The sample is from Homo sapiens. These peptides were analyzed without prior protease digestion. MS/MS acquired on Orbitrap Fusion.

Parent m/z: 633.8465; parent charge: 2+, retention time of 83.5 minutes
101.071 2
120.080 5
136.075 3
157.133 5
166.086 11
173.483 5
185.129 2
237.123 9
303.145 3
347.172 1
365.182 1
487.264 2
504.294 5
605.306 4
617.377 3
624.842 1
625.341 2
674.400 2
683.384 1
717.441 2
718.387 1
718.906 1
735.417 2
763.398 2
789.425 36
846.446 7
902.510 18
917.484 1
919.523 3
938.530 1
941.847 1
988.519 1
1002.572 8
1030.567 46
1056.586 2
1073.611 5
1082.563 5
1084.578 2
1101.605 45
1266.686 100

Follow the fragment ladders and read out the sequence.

The precursor ion (m/z 633.8465, charge 2+) has a neutral mass of 1265.678 Da.

We read the y series from the C-terminus, starting from water plus a proton (19.018):
y1 166.086: +147.068 = F
y2 237.123: +71.037 = A
y3 365.182: +128.059 = Q
y? 763.398: +398.216 = an unassigned stretch
y? 1082.563: +319.165 = a mass that would fit R + Y
Difference between MH+ and the last y ion: 184.12 = a mass that would fit A + L/I

Series: b; read from: N-terminus; start: a proton (1.007):
b2 185.129: +184.122 = a mass that would fit A + L/I
b4 504.294: +319.165 = a mass that would fit R + Y
b5 617.377: +113.083 = L/I
b6 674.400: +57.023 = G
b7 789.425: +115.025 = D
b8 902.510: +113.085 = L/I
b9 1030.567: +128.057 = Q
b10 1101.605: +71.038 = A
From: last b ion; to: whole peptide (MH+ - H2O); difference: 147.07 = F

Sequence with mass gaps: [184.122 Da][319.165 Da]LGDLQAF. Each L may be isoleucine.

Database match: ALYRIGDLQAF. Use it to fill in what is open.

184.122: AL, 184.121 by calculation
319.165: YR, 319.164 by calculation
Whole peptide: calculated 1265.677 Da, measured 1265.678.

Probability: 99%
Fragment ions:
101.07: immonium Q
120.08: immonium F
136.08: immonium Y
157.13: a2
166.09: y1
185.13: b2
237.12: y2
347.17: y3-H2O
365.18: y3
487.26: b4-NH3
504.29: b4
617.38: b5
624.84: precursor-H2O 2+
674.40: b6
763.40: y7
789.43: b7
902.51: b8
1002.57: a9
1030.57: b9
1073.61: a10
1082.56: y9
1084.58: b10-NH3
1101.61: b10
1266.69: precursor